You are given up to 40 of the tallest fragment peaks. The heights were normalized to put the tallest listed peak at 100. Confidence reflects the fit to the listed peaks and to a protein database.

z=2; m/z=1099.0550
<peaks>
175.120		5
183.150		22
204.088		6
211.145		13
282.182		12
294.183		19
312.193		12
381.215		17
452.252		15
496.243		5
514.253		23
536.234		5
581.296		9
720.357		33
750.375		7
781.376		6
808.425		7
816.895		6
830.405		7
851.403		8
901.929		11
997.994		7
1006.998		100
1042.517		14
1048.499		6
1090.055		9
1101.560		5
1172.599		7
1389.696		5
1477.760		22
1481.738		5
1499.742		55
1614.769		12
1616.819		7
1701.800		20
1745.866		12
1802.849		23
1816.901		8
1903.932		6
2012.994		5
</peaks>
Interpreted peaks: no ion series assigned
Proposed peptide: not identified

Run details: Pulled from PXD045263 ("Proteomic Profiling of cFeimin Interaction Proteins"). Species of origin: Homo sapiens. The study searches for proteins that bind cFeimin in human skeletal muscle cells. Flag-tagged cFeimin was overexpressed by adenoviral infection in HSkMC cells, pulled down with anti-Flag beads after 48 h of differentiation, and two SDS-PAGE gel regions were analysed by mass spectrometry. Recorded for this sample: strain: HSkMC; material: skeletal muscle cells; genotype: overexpression of Flag-tagged cFeimin; treatment: adenoviral infection; bait Flag-cFeimin; time: 48 h differentiation; extract: anti-Flag (DYKDDDK) agarose pull-down; fraction: gel region 50-75 kDa. The protease here was trypsin. How were the spectra acquired? On Orbitrap Fusion, using HCD.